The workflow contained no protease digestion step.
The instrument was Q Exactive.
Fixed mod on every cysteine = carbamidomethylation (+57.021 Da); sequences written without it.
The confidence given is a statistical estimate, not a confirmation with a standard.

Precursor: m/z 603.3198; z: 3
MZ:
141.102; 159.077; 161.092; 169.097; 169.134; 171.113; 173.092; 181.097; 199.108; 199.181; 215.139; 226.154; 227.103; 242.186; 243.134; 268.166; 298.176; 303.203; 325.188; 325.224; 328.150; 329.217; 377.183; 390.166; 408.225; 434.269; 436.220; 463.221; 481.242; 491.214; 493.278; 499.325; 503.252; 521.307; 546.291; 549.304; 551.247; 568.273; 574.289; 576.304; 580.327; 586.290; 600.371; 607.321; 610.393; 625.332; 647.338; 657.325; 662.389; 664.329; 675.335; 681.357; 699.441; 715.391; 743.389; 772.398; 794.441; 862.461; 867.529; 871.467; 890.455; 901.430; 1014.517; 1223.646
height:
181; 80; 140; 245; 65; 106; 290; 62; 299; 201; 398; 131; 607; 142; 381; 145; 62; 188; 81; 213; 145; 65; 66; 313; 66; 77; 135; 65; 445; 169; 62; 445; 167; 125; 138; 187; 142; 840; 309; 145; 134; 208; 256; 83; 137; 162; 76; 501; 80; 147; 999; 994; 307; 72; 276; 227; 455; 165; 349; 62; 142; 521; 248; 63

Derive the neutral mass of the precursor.
With 1.00728 as the proton mass, (m/z − 1.00728) × 3 = 1806.938 Da.

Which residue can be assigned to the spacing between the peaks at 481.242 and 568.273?
The gap is 87.031, which matches serine (S), residue mass 87.032.

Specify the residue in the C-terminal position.
Asparagine, written N.

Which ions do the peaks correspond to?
{"int(AP-CO)": 141.102, "int(AP)": 169.097, "a2": 171.113, "b2-H2O": 181.097, "b2": 199.108, "int(EI-CO)": 215.139, "int(PE)": 227.103, "int(EI)": 243.134, "b3": 328.150, "int(LSK)": 329.217, "int(PEY)": 390.166, "int(SKGY)": 436.220, "a4": 463.221, "y4": 481.242, "b4": 491.214, "int(PEYL)": 503.252, "y5-NH3": 551.247, "y5": 568.273, "int(PEYLA)": 574.289, "b5-H2O": 586.290, "a6": 647.338, "b6-H2O": 657.325, "y6-NH3": 664.329, "b6": 675.335, "y6": 681.357, "y7": 794.441, "b8": 901.430, "b9": 1014.517}

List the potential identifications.
TPEYLAPEIILSKGYN, 99%

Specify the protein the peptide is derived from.
cAMP-dependent protein kinase catalytic subunit alpha (Prkaca, P05132, Mus musculus), residues 202 to 217 (shared; other genes: 1).